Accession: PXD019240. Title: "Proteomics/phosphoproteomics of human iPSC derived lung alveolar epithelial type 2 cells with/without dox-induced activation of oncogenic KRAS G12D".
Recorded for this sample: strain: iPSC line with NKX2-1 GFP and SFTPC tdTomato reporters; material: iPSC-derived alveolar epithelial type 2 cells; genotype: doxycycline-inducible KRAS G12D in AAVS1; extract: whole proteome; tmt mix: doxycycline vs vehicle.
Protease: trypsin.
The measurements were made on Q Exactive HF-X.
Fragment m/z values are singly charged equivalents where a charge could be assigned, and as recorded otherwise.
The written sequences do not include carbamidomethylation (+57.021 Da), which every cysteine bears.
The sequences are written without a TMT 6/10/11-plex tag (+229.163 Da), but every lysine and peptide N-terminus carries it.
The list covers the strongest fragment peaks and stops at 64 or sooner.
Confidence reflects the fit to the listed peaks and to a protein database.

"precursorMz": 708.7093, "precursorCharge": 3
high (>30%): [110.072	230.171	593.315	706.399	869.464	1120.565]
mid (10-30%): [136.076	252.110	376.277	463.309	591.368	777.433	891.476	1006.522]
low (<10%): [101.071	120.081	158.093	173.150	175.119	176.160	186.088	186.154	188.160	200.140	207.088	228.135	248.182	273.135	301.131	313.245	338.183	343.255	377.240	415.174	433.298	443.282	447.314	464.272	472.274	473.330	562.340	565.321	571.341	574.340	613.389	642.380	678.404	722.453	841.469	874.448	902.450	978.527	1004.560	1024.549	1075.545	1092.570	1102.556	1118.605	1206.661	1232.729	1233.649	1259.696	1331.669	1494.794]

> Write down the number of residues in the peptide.
It contains 14 residues.

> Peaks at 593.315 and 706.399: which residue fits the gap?
Spacing 113.084 -> leucine or isoleucine (L/I), residue mass 113.084.

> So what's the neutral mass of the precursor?
The value is 2123.106 Da, the product of (m/z − 1.00728) and 3.

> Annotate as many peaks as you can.
m/z 101.071: immonium Q
m/z 110.072: immonium H
m/z 120.081: immonium F
m/z 136.076: immonium Y
m/z 158.093: internal NA-28
m/z 186.088: internal NA
m/z 200.140: internal NI-28
m/z 228.135: internal NI
m/z 230.171: intact tag
m/z 252.110: internal HN
m/z 273.135: internal YH-28
m/z 301.131: internal YH
m/z 376.277: y1
m/z 377.240: b1
m/z 415.174: internal YHN
m/z 463.309: y2
m/z 464.272: b2
m/z 565.321: a3
m/z 574.340: y3-17
m/z 591.368: y3
m/z 593.315: b3
m/z 678.404: a4
m/z 706.399: b4
m/z 777.433: y5
m/z 841.469: a5
m/z 869.464: b5
m/z 874.448: y13^2
m/z 891.476: y6
m/z 978.527: a6
m/z 1004.560: y7
m/z 1006.522: b6
m/z 1092.570: a7
m/z 1102.556: b7-18
m/z 1118.605: y8
m/z 1120.565: b7
m/z 1233.649: b8

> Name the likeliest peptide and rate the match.
* FSEIYHNINADQSK	0.99

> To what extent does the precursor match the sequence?
With a calculated m/z of 708.7090, the error comes to +0.4 ppm.